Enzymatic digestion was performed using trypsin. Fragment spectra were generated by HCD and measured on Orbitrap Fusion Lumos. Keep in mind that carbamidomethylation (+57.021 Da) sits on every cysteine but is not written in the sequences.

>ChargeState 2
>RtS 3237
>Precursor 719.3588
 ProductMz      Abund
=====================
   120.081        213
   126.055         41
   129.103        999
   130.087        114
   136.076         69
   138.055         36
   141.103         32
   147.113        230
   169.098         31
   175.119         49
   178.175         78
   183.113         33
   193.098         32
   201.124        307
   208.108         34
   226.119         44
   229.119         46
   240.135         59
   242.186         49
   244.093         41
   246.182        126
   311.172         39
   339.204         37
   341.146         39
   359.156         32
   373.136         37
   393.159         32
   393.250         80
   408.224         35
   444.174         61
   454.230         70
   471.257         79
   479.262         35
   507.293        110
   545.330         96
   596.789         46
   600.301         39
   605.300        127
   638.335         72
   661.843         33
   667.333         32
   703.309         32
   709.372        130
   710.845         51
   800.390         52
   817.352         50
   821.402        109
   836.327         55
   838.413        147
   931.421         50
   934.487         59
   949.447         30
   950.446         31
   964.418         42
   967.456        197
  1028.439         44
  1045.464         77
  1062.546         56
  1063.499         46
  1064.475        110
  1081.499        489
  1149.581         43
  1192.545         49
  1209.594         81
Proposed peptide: DLKNEEAMNFVK, firm, 99%
Modified residues: none
Elemental formula: C62H100N16O21S
Calculated mass: 1436.6970 Da
Precursor mass error: +4.2 ppm
Explained intensity: 76%
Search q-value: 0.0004
Cleavage: one end was not made by the enzyme
Order taken from the database: none
Annotation:
147.113	y1
246.182	y2
393.250	y3
507.293	y4
638.335	y5
709.372	y6
838.413	y7
967.456	y8
1081.499	y9
1209.594	y10
605.300	y10++
661.843	y11++
229.119	b2
471.257	b4
600.301	b5
931.421	b8
1045.464	b9
129.103	y1-H2O
130.087	y1-NH3
949.447	y8-H2O
1063.499	y9-H2O
1064.475	y9-NH3
596.789	y10-NH3++
339.204	b3-H2O
454.230	b4-NH3
1028.439	b9-NH3
201.124	a2
710.845	prec-NH3++
242.186	internal LK
244.093	internal NE
373.136	internal NEE
393.159	internal MNF
444.174	internal NEEA
120.081	immonium F
950.446	y8-H2O 13C